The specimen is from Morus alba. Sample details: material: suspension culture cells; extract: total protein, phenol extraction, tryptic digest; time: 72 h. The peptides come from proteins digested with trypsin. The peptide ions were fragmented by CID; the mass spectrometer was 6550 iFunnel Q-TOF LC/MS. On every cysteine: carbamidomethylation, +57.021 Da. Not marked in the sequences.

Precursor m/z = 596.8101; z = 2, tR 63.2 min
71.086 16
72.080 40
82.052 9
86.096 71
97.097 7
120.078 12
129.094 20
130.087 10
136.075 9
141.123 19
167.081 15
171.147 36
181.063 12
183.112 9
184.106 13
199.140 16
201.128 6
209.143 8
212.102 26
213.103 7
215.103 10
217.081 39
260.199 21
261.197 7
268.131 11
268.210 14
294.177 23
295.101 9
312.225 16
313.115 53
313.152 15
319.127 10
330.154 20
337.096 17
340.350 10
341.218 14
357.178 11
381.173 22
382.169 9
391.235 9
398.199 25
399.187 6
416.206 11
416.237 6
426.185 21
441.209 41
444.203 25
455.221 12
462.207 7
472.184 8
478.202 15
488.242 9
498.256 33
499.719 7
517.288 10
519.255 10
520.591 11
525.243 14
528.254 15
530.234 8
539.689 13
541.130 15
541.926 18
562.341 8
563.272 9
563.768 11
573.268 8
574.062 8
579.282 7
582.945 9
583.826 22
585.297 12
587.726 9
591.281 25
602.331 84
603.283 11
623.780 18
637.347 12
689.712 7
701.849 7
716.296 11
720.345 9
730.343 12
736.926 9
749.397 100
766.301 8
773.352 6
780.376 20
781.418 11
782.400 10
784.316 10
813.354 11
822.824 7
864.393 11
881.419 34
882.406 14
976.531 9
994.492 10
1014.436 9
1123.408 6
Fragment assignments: {"86.096": "imm. L/I", "120.078": "imm. F", "130.087": "y1-NH3", "217.081": "b2", "260.199": "y2", "313.115": "b3-H2O", "391.235": "y3", "444.203": "b4", "573.268": "b5-H2O", "585.297": "y5-NH3", "591.281": "b5", "602.331": "y5", "749.397": "y6", "976.531": "y8"}
Candidate sequences:
1. ESNIFPNMLK (confidence 90%)
Modifications: none | Molecular formula: C53H85N13O16S | Calculated mass: 1191.5958 Da | Cleavages seen: 5 of 9 | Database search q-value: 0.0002 | Measured neutral mass: 1191.606 Da